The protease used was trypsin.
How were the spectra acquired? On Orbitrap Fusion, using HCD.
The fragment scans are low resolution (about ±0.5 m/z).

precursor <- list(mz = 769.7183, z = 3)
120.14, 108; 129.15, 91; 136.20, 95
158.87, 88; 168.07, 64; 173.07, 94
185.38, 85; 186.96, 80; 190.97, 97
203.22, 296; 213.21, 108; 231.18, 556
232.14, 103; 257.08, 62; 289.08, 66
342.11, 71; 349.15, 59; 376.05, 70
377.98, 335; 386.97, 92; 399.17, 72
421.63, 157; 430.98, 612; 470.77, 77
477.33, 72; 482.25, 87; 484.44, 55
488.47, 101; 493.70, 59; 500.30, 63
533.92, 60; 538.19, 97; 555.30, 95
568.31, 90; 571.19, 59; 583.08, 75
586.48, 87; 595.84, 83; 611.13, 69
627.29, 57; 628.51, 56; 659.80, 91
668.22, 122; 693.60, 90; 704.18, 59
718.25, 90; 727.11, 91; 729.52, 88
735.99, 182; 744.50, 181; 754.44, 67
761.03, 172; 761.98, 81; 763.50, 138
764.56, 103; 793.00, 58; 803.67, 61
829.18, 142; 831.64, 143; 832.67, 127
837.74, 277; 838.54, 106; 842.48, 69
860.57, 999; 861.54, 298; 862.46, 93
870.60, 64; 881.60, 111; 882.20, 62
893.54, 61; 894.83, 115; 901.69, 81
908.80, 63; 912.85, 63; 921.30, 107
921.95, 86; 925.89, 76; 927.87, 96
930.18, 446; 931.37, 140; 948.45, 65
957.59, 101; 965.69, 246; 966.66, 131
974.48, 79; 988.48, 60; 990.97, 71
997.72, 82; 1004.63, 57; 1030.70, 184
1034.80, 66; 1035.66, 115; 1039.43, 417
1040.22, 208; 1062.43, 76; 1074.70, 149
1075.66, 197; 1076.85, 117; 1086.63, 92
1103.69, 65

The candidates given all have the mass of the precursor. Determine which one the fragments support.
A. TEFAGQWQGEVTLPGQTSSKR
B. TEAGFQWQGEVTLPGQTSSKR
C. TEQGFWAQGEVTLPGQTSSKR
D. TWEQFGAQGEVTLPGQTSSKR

Option A.

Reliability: 99%
Fragment matches:
ion	m/z
y8	860.57
y8 2+	430.98
b2	231.18
y17 2+	930.18
y19 2+	1039.43
y8 M+1	861.54
a2	203.22
y15 2+	837.74
y18 2+	965.69
y14 2+	744.50
y10	1074.70
y7	763.50
b12 2+	668.22
b2-H2O	213.21
immonium F	120.14
y10 2+	538.19
y16 2+	901.69
y4	477.33
y8-H2O	842.48
b8	948.45
y20 2+	1103.69
b9-NH3	988.48